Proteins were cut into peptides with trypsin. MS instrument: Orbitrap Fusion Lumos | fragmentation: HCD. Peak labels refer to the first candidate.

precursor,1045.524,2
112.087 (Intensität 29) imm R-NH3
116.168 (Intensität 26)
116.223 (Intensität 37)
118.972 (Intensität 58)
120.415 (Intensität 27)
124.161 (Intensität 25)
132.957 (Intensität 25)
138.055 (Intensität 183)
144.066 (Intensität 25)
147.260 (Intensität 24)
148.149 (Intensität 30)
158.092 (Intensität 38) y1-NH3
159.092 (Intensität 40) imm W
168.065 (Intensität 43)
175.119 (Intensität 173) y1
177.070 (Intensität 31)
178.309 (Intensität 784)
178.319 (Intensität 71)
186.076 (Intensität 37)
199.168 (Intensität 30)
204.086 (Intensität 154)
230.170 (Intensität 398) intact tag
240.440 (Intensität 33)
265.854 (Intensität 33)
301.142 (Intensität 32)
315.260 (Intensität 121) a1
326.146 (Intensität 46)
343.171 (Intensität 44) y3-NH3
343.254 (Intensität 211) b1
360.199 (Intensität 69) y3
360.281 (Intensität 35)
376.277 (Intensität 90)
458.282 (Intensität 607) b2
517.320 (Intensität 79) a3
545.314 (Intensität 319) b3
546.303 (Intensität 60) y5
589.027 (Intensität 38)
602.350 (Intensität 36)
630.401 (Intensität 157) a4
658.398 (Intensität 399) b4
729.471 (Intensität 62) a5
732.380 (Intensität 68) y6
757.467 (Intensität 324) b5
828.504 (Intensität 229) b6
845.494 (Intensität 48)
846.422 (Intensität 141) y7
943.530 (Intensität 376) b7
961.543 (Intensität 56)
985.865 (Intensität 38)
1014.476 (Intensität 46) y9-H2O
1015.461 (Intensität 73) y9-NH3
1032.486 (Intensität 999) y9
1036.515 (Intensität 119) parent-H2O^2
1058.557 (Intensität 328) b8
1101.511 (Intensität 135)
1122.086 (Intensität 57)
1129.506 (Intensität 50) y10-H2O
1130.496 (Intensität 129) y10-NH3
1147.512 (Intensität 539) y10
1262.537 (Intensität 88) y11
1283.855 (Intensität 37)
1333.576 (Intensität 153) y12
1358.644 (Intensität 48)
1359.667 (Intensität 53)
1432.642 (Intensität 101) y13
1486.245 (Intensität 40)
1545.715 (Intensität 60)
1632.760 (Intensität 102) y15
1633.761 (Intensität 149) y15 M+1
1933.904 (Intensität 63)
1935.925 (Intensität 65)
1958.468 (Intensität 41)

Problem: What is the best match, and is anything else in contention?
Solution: [TMT6plex]-LDSLVADN[Deamidated]GENWSVGQR
Reliability: 0.99